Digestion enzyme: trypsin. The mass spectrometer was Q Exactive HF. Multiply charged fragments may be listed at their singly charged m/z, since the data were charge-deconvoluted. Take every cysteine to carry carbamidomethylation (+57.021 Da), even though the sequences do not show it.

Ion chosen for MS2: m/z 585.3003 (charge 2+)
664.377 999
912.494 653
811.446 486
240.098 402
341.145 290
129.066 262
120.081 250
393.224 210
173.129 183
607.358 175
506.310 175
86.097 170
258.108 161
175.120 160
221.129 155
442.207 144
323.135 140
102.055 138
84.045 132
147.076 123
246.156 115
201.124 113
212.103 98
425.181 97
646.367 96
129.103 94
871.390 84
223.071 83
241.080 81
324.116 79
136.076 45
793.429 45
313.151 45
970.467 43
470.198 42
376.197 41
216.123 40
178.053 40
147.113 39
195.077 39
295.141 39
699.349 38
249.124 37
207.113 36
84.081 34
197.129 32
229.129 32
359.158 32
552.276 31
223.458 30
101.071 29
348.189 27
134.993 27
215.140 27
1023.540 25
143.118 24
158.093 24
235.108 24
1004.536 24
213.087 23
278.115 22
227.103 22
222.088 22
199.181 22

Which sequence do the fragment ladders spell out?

From precursor m/z 585.3003 and charge 2+, the neutral mass comes to 1168.586 Da.

The y ions, taken from the C-terminus, build up from water plus a proton (19.018):
y1 175.120: +156.102 = R
y2 246.156: +71.036 = A
y3 393.224: +147.068 = F
y4 506.310: +113.086 = L/I
y5 607.358: +101.048 = T
y6 664.377: +57.019 = G
y7 811.446: +147.069 = F
y8 912.494: +101.048 = T
The last y ion falls 257.10 short of MH+, which corresponds to perhaps A + W, or C(+57.02) + P, or E + Q (order unknown)

Here is the b series, read from the N-terminus and starting from a proton (1.007):
b2 258.108: +257.101 = perhaps A + W, or C(+57.02) + P, or E + Q (order unknown)
b3 359.158: +101.050 = T

From these steps alone: [257.101]TFGTLFAR. L stands for leucine or isoleucine, which have the same mass.

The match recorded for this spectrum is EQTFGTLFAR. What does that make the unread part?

257.101 = EQ (calculated 257.101)
The whole peptide comes to 1168.588 Da, against 1168.586 measured.

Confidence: 99%
Annotated peaks: imm E-H2O = 84.045 | imm L/I = 86.097 | imm Q = 101.071 | a(1) = 102.055 | imm F = 120.081 | y(1)-NH3 = 158.093 | y(1) = 175.120 | int(TL-H2O) = 197.129 | int(TL) = 215.140 | int(TF-CO) = 221.129 | y(2)-NH3 = 229.129 | b(2)-H2O = 240.098 | b(2)-NH3 = 241.080 | y(2) = 246.156 | int(TF) = 249.124 | b(2) = 258.108 | b(3)-H2O = 341.145 | b(3) = 359.158 | y(3)-NH3 = 376.197 | y(3) = 393.224 | y(4) = 506.310 | y(5) = 607.358 | y(6)-H2O = 646.367 | y(6) = 664.377 | y(7)-H2O = 793.429 | y(7) = 811.446 | y(8) = 912.494